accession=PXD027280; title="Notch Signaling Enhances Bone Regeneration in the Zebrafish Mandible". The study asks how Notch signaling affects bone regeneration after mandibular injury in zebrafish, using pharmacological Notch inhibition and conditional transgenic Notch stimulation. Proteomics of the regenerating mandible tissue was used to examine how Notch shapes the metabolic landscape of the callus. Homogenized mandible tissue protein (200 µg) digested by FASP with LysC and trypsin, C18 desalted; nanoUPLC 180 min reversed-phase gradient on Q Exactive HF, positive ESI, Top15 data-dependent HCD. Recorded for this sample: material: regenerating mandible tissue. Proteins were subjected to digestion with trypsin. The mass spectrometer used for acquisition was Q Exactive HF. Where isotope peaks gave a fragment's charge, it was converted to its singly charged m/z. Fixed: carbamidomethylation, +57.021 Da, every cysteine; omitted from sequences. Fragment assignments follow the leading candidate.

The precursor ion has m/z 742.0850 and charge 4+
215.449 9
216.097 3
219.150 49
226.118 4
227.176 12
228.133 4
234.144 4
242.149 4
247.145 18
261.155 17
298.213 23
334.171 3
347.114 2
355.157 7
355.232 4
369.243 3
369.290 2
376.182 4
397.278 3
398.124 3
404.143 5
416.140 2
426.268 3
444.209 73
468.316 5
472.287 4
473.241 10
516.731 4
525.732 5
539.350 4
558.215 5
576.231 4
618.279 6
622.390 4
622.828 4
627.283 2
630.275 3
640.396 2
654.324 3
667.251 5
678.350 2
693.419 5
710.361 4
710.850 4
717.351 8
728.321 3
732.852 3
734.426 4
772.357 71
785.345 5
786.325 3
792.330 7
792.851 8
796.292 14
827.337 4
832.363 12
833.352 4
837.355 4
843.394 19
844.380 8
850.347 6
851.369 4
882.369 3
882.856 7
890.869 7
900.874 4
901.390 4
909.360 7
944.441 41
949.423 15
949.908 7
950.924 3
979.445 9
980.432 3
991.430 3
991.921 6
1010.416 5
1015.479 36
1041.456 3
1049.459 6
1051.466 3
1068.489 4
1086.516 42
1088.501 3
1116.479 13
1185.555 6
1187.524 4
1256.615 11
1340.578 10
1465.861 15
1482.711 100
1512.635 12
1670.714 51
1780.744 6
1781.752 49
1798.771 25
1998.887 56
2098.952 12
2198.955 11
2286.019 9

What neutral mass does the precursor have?
Multiplying (m/z − 1.00728) by 4 gives a neutral mass of 2964.311 Da.

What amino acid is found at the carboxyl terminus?
The residue is lysine (K).

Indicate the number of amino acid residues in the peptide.
It contains 28 residues.

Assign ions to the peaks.
  261.155 y2 +NK
  376.182 y3 +D
  618.279 y5 +NQ
  717.351 y6 +V
  832.363 y7 +D
  979.445 y8 +F
  627.283 y10(2+) +HH
  1340.578 y11 +S
  728.321 y12(2+) +D
  1512.635 y13 +G
  792.330 y14(2+) +A
  1670.714 y15 +S
  1798.771 y16 +Q
  949.423 y17(2+) +V
  1998.887 y18 +T
  2286.019 y21 +STV
  247.145 b2 +VF
  334.171 b3 +S
  1068.489 b11
  827.337 y15-NH3(2+)
  1780.744 y16-H2O
  1781.752 y16-NH3
  890.869 y16-H2O(2+)
  991.430 y18-NH3(2+)
  850.347 b9-H2O
  1116.479 b22-NH3(2+)
  219.150 a2
  216.097 internal SAG

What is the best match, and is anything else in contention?
VFSSDGSSTVTVQSAGDSHHFDVNQDNK (confident, 99%)

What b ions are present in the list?
b2, b3 and b11.

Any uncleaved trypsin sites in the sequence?
No missed cleavages.

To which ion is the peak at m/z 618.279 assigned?
That peak, m/z 618.279, is y5: the last 5 residues (NQDNK), charge 1+.